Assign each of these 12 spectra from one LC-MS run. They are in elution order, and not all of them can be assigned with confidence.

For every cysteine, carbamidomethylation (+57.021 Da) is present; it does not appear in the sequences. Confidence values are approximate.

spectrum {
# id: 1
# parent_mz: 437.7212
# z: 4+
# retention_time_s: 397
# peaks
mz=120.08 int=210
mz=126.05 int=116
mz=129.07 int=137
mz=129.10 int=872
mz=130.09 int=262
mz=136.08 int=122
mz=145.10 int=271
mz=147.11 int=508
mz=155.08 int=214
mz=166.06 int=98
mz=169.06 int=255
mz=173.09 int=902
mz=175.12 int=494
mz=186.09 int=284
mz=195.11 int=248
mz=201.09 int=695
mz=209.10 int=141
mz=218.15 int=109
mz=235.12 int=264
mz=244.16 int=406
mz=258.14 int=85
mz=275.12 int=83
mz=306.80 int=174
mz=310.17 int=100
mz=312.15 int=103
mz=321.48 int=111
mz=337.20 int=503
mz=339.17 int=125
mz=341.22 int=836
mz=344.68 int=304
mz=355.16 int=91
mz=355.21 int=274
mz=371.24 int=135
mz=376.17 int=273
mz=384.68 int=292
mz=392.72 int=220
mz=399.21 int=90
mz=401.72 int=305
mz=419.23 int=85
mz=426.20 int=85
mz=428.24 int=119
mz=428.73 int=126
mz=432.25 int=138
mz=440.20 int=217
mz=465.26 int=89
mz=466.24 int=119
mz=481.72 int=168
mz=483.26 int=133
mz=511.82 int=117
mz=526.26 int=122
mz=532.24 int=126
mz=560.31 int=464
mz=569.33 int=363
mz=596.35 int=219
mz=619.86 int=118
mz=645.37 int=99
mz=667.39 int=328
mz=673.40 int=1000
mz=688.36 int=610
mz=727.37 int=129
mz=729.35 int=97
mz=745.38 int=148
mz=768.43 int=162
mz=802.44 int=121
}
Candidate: PHHHAGNQTTALQHAK, confident
Explained intensity: 25%
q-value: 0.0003
Measured neutral mass: 1746.856 Da
Peak annotations:
129.10 y1-H2O
130.09 y1-NH3
147.11 y1
218.15 y2
235.12 b2
355.21 y3
376.17 b7²⁺
440.20 b8²⁺
465.26 y4-H2O
466.24 y4-NH3
481.72 b9-H2O²⁺
483.26 y4
532.24 b10-H2O²⁺
596.35 y5
667.39 y6
768.43 y7

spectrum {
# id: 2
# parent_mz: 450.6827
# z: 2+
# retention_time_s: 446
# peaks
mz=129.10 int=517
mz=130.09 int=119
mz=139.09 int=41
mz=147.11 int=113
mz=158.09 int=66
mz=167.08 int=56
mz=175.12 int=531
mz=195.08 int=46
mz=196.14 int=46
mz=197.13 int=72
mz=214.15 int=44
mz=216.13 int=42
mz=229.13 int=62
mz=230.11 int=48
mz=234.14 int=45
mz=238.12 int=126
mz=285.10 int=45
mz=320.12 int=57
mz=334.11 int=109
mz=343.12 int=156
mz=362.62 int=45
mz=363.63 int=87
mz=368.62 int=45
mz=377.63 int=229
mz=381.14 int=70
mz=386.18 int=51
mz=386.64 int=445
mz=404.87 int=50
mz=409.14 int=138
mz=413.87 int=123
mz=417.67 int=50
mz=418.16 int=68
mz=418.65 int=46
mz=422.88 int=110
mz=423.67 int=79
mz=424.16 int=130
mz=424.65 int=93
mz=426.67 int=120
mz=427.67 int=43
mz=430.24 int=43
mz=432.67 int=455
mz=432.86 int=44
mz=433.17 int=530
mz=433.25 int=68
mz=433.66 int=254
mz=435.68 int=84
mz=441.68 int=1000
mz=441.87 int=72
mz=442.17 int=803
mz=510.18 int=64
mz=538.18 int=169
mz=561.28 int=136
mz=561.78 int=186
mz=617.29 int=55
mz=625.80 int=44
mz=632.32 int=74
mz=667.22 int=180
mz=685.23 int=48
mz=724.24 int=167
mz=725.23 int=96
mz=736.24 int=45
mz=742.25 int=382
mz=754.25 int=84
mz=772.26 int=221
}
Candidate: not identified
Measured neutral mass: 899.351 Da

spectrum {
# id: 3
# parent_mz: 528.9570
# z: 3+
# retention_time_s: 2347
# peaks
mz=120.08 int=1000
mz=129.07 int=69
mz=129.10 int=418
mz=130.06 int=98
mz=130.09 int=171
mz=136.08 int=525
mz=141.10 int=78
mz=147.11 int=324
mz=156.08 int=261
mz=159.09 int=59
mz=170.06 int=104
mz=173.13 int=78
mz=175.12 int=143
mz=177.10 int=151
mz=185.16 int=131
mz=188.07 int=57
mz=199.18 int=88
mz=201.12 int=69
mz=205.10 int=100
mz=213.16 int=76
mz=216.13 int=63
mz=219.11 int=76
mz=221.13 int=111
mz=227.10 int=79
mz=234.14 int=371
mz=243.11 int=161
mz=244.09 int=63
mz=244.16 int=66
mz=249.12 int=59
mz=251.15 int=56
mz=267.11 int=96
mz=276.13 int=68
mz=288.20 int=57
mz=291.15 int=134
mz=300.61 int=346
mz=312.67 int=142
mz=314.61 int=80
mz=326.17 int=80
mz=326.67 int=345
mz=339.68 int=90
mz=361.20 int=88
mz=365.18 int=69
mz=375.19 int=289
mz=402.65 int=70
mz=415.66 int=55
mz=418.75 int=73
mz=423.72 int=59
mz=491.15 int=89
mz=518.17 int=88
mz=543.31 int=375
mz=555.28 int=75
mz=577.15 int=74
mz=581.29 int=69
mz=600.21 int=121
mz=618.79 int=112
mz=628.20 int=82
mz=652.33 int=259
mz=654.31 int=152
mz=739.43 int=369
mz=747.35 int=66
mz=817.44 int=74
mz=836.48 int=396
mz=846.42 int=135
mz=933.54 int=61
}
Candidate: PKEEAPPPPVPEVAK, probable
Explained intensity: 34%
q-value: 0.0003
Measured neutral mass: 1583.849 Da
Peak annotations:
129.10 y1-H2O
130.09 y1-NH3
147.11 y1
201.12 y2-NH3
326.17 VPE internal
326.67 b6²⁺
375.19 b7²⁺
418.75 y8²⁺
423.72 b8²⁺
543.31 y5
555.28 b5
652.33 b6
739.43 y7
836.48 y8
933.54 y9

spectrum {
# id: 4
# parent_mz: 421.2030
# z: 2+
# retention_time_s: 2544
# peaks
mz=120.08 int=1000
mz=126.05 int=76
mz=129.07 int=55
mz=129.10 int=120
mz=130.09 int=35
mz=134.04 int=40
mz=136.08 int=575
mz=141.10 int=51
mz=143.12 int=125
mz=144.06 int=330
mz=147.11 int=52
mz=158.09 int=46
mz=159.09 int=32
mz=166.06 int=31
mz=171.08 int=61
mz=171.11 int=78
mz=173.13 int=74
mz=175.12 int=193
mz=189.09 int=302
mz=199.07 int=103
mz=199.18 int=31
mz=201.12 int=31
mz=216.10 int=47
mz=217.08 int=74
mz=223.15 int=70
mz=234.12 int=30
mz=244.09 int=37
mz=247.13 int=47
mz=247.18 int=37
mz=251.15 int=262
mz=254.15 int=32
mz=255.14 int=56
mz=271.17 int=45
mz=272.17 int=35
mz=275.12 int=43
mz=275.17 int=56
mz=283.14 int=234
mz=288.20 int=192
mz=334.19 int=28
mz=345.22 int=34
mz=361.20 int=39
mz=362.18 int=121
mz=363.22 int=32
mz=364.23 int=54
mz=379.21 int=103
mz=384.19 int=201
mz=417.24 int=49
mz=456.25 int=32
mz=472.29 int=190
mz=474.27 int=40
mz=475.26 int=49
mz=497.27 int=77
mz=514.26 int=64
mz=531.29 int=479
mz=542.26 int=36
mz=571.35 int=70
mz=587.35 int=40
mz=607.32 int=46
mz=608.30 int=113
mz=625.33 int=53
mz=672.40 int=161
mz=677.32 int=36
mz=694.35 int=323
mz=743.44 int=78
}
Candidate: DTQLHLD, probable
Explained intensity: 15%
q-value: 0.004
Measured neutral mass: 840.391 Da
Peak annotations:
134.04 y1
189.09 a2
199.07 b2-H2O
217.08 b2
247.13 y2
384.19 y3
497.27 y4
607.32 y5-H2O
608.30 y5-NH3
625.33 y5

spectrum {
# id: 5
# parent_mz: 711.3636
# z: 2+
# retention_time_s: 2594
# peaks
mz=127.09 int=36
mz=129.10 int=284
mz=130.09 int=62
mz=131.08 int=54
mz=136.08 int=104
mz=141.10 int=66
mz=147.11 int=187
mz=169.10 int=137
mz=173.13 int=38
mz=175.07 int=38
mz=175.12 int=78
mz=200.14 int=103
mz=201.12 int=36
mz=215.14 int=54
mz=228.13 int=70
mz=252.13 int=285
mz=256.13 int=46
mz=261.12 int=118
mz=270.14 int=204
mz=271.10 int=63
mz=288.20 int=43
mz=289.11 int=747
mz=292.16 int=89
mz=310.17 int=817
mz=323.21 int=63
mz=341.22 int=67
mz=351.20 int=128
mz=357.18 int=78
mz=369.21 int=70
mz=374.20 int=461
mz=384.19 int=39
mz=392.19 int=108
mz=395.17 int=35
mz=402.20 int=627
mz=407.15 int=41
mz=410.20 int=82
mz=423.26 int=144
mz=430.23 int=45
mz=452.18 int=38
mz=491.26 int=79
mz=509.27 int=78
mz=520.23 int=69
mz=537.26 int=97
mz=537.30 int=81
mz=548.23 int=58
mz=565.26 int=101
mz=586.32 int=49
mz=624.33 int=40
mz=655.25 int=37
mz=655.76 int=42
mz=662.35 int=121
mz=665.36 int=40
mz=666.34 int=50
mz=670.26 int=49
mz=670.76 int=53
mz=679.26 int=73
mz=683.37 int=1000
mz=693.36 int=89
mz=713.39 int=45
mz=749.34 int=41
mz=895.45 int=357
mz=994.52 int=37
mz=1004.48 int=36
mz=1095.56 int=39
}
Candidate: SAPATVPDPPENVK, confident
Explained intensity: 37%
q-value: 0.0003
Measured neutral mass: 1420.713 Da
Peak annotations:
129.10 y1-H2O
130.09 y1-NH3
131.08 a2
147.11 y1
228.13 a3
252.13 PAT-H2O internal
256.13 b3
270.14 PAT internal
369.21 PATV internal
410.20 b5-H2O
509.27 b6-H2O
537.26 PPENV internal
586.32 y5
624.33 b7
665.36 y6-H2O
666.34 y6-NH3
683.37 y6
895.45 y8
994.52 y9
1095.56 y10

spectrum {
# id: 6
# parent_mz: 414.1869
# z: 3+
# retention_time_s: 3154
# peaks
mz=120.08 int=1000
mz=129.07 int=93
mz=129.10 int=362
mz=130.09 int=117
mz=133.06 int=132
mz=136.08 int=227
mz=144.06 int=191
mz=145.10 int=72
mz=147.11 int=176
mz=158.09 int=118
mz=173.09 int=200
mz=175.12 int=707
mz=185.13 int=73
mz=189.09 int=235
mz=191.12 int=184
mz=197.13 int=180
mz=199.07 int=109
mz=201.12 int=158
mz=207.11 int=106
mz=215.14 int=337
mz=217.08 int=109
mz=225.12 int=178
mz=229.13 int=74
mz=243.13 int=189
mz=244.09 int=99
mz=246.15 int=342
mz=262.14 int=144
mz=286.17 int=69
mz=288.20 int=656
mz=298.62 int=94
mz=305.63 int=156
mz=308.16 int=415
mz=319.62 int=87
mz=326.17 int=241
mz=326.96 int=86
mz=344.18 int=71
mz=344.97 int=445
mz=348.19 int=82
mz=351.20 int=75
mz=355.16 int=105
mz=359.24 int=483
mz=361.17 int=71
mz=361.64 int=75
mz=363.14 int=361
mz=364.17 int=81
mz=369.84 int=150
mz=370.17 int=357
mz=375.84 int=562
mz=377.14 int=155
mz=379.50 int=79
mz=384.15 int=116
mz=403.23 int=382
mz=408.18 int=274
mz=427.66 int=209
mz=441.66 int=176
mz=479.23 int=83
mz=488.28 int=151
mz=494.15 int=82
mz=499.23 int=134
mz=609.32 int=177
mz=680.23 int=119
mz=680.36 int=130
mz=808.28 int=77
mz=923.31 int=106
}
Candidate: DQTLQEELAR, carrying a calcium ion in place of two protons (+37.947 Da) at an undetermined site, probable
Measured neutral mass: 1239.539 Da
Peak annotations:
158.09 y1-NH3
175.12 y1
229.13 y2-NH3
244.09 b2
246.15 y2
319.62 y5-NH3²⁺
359.24 y3
375.84 y9³⁺
408.18 parent-H2O³⁺
488.28 y4
499.23 y8²⁺

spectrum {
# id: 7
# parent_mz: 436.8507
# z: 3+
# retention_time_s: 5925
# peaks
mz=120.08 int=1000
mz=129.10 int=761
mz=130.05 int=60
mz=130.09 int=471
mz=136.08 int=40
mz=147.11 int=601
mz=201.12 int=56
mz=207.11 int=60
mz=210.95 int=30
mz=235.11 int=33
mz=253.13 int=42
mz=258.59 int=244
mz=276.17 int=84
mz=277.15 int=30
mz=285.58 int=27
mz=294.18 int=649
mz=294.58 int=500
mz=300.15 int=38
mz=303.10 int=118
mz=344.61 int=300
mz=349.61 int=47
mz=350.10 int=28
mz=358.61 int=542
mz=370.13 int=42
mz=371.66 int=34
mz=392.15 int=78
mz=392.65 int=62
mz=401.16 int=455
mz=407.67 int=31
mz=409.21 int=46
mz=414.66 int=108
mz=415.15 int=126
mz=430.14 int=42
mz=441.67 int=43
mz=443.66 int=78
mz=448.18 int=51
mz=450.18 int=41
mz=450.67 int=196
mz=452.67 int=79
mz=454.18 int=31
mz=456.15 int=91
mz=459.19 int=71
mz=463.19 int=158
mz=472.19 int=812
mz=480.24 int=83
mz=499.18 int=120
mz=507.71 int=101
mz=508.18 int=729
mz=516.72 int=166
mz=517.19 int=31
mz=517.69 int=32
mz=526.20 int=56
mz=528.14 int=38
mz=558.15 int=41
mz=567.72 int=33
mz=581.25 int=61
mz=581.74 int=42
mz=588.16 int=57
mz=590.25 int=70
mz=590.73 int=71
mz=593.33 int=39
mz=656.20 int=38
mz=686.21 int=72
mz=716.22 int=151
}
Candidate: SFS[+79.9663]ADQIADFK, likely or S[+79.9663]FSADQIADFK, unlikely
The site of the modification is ambiguous.
Measured neutral mass: 1307.530 Da
Peak annotations, taking the likeliest candidate:
120.08 immonium F
129.10 y1-H2O
130.09 y1-NH3
147.11 y1
207.11 a2
235.11 b2
276.17 y2-H2O
277.15 y2-NH3
294.18 y2
300.15 IAD internal
409.21 y3
480.24 y4
593.33 y5

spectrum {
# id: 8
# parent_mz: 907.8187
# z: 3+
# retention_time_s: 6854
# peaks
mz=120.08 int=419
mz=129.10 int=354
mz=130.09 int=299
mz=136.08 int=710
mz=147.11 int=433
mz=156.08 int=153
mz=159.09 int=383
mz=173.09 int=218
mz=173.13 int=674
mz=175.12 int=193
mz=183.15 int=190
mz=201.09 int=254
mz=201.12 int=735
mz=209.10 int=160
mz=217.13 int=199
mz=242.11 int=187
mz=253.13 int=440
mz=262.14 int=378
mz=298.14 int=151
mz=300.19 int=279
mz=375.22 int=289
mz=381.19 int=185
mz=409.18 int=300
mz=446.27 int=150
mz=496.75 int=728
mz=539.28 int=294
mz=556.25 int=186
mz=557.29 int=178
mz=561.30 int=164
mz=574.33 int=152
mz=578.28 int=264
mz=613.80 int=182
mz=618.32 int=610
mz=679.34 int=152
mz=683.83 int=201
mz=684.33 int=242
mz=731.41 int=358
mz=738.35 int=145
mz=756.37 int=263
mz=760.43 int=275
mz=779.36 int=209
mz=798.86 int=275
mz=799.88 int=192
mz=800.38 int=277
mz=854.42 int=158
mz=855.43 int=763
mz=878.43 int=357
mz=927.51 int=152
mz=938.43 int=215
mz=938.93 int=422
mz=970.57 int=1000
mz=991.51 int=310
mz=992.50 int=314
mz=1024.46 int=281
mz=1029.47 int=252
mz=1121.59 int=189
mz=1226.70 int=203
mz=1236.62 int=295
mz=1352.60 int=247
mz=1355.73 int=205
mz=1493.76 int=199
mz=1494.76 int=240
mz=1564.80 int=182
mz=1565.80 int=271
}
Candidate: TVVAGEPAELQASIEGAQPISVQWLK, probable
Explained intensity: 30%
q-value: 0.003
Measured neutral mass: 2720.434 Da
Peak annotations:
129.10 y1-H2O
130.09 y1-NH3
147.11 y1
159.09 immonium W
173.13 a2
201.12 b2
298.14 EPA internal
300.19 b3
446.27 y3
539.28 b6-H2O
557.29 b6
574.33 y4
760.43 y6
854.42 b9
970.57 y8
1355.73 y12

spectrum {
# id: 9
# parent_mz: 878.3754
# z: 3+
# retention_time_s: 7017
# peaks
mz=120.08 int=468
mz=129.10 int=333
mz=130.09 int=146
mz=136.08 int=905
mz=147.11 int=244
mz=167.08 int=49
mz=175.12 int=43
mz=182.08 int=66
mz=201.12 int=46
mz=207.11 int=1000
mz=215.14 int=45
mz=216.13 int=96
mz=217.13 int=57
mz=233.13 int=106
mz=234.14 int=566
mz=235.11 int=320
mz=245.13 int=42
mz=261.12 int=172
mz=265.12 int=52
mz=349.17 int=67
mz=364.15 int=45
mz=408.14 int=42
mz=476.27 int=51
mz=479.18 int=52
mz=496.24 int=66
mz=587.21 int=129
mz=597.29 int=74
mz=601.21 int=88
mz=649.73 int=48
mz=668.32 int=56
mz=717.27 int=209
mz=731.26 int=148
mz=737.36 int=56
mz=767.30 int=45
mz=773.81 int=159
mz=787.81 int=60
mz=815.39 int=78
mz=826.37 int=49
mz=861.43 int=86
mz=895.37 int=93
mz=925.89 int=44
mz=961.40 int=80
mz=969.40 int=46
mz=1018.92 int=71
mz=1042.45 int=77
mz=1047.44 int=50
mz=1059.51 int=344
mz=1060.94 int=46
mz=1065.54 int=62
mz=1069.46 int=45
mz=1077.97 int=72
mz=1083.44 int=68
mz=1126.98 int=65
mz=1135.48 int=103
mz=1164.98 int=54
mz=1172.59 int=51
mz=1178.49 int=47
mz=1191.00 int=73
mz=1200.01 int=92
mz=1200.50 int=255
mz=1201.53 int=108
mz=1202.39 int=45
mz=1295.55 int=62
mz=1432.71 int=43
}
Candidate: AYEDAAEEFHPYIPFFATFDSK with a calcium ion in place of two protons (+37.947 Da) (unlocalised), probable
Measured neutral mass: 2632.104 Da
Peak annotations:
120.08 immonium F
129.10 y1-H2O
130.09 y1-NH3
136.08 immonium Y
147.11 y1
207.11 a2
216.13 y2-H2O
217.13 PF-CO internal
233.13 PY-CO internal
234.14 y2
235.11 b2
245.13 PF internal
261.12 PY internal
349.17 y3
364.15 b3
408.14 YED internal
479.18 b4
496.24 y4
597.29 y5
601.21 b10²⁺
649.73 b11²⁺
668.32 y6
731.26 b12²⁺
787.81 b13²⁺
815.39 y7
1018.92 b17²⁺
1042.45 y17²⁺
1059.51 y9
1077.97 y18²⁺
1126.98 y19-NH3²⁺
1135.48 y19²⁺
1172.59 y10
1191.00 y20-H2O²⁺
1200.01 y20²⁺
1200.50 b20²⁺
1432.71 y12

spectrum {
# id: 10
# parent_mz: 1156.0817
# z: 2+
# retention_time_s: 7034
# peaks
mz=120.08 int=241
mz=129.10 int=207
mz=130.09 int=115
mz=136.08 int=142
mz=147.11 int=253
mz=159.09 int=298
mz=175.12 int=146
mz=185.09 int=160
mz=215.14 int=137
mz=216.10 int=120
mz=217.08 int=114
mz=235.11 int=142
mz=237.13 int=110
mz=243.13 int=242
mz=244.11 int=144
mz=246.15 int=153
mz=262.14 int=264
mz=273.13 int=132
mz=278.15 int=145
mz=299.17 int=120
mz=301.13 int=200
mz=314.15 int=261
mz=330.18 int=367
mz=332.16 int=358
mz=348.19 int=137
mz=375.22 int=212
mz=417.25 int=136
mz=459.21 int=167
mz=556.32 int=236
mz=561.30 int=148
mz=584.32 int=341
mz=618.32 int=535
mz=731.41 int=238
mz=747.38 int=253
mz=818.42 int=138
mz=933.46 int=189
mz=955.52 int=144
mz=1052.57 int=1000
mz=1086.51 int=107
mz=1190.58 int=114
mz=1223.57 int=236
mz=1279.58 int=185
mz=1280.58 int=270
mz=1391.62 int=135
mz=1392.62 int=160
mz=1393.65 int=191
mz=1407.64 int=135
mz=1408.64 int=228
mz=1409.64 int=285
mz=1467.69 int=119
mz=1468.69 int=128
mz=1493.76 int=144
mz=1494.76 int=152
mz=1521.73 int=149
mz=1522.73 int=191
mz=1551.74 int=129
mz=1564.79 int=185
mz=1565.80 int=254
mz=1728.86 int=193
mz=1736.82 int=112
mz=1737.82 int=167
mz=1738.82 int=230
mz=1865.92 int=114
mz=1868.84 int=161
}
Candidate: FSLVHYAGTVDYNIIGWLDK, confident
Explained intensity: 42%
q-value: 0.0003
Measured neutral mass: 2310.149 Da
Peak annotations:
120.08 immonium F
129.10 y1-H2O
130.09 y1-NH3
136.08 immonium Y
147.11 y1
159.09 immonium W
235.11 b2
262.14 y2
330.18 b3-H2O
348.19 b3
375.22 y3
556.32 a5
561.30 y4
584.32 b5
618.32 y5
731.41 y6
747.38 b6
818.42 b7
1190.58 b11
1467.69 b13
1468.69 b13 isotope
1493.76 y13
1494.76 y13 isotope
1564.79 y14
1565.80 y14 isotope

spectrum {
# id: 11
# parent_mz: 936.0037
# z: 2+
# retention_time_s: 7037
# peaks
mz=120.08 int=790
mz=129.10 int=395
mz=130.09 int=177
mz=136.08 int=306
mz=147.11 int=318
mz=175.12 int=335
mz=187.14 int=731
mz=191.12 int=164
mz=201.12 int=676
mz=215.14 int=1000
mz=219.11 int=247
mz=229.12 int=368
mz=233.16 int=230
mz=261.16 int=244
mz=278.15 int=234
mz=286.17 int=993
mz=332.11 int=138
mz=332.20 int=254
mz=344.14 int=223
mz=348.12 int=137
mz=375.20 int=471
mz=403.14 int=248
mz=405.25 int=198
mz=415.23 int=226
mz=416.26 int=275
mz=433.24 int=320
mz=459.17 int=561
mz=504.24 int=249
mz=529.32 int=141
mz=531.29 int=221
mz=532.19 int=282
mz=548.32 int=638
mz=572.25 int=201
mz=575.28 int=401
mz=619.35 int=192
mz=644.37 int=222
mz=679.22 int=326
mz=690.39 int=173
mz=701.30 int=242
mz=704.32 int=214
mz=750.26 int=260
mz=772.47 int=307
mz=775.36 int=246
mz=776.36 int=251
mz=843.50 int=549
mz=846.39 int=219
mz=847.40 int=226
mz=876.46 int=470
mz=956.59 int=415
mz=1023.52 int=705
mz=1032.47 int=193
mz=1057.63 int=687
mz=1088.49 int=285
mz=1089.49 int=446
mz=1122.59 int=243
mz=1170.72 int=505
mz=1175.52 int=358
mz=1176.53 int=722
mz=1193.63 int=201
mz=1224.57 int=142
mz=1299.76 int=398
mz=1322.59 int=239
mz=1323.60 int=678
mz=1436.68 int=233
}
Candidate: DIDDLELTLT[-18.0106]KVEKEK, possible or DIDDLELTLTKVEKE[-18.0106]K, unlikely or DIDDLELTLTKVE[-18.0106]KEK, unlikely
The site of the modification is ambiguous.
Measured neutral mass: 1869.993 Da
Peak annotations, taking the likeliest candidate:
129.10 y1-H2O
130.09 y1-NH3
147.11 y1
201.12 a2
229.12 b2
344.14 b3
459.17 b4
529.32 y9²⁺
572.25 b5
701.30 b6
843.50 y7
956.59 y8
1057.63 y9
1170.72 y10
1299.76 y11

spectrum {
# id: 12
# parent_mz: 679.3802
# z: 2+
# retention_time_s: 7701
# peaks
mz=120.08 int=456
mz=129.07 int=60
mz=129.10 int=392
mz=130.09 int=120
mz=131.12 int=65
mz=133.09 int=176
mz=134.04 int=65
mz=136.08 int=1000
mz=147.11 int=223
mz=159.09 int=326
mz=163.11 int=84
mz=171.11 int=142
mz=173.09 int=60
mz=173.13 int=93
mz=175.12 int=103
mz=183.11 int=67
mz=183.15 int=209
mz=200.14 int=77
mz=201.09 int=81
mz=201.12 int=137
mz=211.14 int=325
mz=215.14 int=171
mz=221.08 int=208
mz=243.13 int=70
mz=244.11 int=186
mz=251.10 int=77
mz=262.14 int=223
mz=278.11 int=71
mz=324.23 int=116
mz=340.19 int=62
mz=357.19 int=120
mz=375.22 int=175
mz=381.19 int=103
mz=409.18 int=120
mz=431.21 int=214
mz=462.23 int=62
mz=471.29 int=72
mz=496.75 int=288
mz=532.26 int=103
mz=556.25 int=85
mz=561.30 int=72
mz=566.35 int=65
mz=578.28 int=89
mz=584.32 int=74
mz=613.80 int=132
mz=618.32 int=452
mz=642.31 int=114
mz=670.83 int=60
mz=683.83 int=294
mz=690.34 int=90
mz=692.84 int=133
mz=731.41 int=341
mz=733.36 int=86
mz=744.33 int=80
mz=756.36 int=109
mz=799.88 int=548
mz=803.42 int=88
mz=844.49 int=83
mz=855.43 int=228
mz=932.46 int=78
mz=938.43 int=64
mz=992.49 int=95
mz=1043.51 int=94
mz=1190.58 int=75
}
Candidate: ELPLIFITPLSD, likely
Measured neutral mass: 1356.746 Da
Peak annotations:
120.08 immonium F
134.04 y1
215.14 a2
221.08 y2
243.13 b2
340.19 b3
431.21 y4
532.26 y5
566.35 b5

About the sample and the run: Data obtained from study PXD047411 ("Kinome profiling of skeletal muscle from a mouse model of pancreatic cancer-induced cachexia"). The sample was sourced from Mus musculus. Conditions of this sample: strain: C57BL/6J; material: quadriceps muscle; extract: multiplexed kinase inhibitor bead enrichment. Enzyme: trypsin. Spectra were acquired by HCD fragmentation; the instrument was Q Exactive HF.